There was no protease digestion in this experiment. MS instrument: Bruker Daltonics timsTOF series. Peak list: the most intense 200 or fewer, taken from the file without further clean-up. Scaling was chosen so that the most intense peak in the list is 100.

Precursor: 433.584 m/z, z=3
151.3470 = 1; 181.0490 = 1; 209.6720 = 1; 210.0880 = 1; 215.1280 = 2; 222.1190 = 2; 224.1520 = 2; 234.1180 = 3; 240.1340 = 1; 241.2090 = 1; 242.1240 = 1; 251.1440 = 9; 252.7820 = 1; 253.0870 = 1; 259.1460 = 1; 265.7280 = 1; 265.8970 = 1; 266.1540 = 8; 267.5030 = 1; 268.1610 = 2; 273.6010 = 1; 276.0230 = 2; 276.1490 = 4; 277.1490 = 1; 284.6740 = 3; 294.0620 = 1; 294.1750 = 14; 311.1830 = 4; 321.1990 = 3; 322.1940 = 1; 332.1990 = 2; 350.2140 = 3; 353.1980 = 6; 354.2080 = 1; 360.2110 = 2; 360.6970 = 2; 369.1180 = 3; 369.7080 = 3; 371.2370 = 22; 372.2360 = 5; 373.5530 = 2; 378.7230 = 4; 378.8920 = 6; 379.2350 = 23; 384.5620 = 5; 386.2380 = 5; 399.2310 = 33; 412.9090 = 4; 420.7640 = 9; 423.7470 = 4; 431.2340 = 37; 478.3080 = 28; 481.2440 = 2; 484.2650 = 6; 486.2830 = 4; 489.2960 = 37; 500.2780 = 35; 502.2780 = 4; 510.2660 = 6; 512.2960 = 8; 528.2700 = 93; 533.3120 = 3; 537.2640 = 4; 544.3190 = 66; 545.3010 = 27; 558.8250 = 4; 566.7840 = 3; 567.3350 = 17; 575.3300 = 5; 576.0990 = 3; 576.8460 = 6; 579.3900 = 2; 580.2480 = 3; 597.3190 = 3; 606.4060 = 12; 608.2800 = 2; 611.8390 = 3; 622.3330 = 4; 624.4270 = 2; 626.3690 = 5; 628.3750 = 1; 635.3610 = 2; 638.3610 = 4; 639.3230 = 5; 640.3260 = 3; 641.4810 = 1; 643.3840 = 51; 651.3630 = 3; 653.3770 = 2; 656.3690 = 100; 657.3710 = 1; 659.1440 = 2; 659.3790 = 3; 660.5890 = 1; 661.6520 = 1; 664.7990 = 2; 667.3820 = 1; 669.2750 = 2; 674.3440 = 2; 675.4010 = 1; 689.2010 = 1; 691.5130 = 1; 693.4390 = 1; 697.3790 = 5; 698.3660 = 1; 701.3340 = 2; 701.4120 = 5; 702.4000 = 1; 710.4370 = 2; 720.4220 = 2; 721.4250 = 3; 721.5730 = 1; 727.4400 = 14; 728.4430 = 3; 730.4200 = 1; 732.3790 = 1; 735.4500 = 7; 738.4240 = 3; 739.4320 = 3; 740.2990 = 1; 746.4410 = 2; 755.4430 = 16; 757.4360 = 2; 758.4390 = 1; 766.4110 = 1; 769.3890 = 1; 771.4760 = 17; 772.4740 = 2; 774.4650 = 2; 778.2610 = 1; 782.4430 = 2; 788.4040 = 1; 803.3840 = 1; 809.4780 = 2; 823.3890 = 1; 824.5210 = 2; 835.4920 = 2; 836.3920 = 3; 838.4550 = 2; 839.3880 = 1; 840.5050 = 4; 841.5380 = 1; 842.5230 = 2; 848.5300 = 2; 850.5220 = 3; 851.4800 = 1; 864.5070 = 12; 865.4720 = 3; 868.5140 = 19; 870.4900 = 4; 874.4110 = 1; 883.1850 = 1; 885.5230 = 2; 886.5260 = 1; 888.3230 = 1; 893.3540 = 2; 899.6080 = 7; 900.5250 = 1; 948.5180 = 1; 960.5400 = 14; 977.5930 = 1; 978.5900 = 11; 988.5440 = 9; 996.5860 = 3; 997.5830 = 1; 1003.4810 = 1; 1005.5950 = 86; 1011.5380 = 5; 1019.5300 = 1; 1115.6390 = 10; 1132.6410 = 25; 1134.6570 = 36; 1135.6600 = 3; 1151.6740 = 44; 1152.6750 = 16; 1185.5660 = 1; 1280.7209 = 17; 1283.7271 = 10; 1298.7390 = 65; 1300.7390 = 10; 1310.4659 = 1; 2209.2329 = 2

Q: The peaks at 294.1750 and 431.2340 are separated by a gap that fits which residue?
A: Observed 137.0590, residue mass 137.0589, matched to histidine (H).

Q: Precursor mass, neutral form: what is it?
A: That works out to 1297.730 Da: (m/z − 1.00728) × 3.

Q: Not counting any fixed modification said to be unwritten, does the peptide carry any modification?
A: No modification to report.

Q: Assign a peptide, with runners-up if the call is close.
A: RELEKVLHKF - 0.99

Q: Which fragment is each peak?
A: y2+ at 294.1750 | y3+ at 431.2340 | y4+ at 544.3190 | y5+ at 643.3840 | y5++ at 322.1940 | y6+ at 771.4760 | y6++ at 386.2380 | y7+ at 900.5250 | b3+ at 399.2310 | b4+ at 528.2700 | b5+ at 656.3690 | b6+ at 755.4430 | b7+ at 868.5140 | b9++ at 567.3350 | y2-NH3+ at 277.1490 | y5-NH3+ at 626.3690 | y8-NH3+ at 996.5860 | b4-H2O+ at 510.2660 | b5-H2O+ at 638.3610 | b6-NH3++ at 369.7080 | b7-NH3+ at 851.4800 | b8-NH3+ at 988.5440 | b9-H2O+ at 1115.6390 | b9-NH3++ at 558.8250 | a3+ at 371.2370 | a4+ at 500.2780 | a5+ at 628.3750 | a6+ at 727.4400 | parent+ at 1298.7390 | internal-LH at 251.1440 | internal-HK at 266.1540 | internal-VLH at 350.2140 | internal-LHK at 379.2350 | internal-KVLH at 478.3080 | a3+ 13C at 372.2360 | b5+ 13C at 657.3710 | a6+ 13C at 728.4430 | y6+ 13C at 772.4740 | y8-NH3+ 13C at 997.5830

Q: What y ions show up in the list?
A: y2, y3, y4, y5, y6 and y7.

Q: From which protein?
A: E3 ubiquitin-protein transferase RMND5A (RMND5A, Q9H871), residues 9 to 18.

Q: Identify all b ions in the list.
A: b3, b4, b5, b6, b7 and b9.

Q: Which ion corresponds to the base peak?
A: Peak m/z 656.3690 -> b5+: the first 5 residues (RELEK), charge 1+.